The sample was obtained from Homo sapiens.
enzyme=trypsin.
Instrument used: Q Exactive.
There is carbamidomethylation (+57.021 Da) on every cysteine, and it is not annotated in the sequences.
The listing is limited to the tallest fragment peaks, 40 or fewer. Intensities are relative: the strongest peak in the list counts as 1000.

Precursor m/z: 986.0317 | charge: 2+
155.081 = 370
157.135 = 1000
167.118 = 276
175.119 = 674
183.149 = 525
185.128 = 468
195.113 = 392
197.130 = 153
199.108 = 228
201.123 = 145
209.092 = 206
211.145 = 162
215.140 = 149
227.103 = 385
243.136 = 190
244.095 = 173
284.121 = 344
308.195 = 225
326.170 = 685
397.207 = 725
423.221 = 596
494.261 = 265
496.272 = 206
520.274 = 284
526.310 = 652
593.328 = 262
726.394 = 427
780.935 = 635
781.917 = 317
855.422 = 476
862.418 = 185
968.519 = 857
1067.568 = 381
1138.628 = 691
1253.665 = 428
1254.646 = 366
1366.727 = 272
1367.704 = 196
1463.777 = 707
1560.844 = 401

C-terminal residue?
Arginine, symbol R.

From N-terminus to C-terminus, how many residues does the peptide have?
Length: 18 residues.

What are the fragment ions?
y1 +R = 175.119 | y4 +HTL = 526.310 | y6 +AE = 726.394 | y7 +E = 855.422 | y8 +I = 968.519 | y9 +V = 1067.568 | y10 +A = 1138.628 | y11 +D = 1253.665 | y12 +L = 1366.727 | y13 +P = 1463.777 | y14 +P = 1560.844 | y14²⁺ = 780.935 | b2 +AI = 185.128 | b2-H2O = 167.118 | a2 = 157.135 | internal PL-CO = 183.149 | internal PP = 195.113 | internal TL-H2O = 197.130 | internal EP-CO = 199.108 | internal EP-H2O = 209.092 | internal PL = 211.145 | internal TL = 215.140 | internal EP = 227.103 | internal IE = 243.136 | internal PPL = 308.195 | internal PLD = 326.170 | internal PLDA = 397.207 | internal PPLDA = 494.261 | internal PPPLD = 520.274 | internal PPLDAV = 593.328

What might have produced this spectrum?
AIEPPPLDAVIEAEHTLR
Est. probability: 0.95
Lower-ranked matches: n/a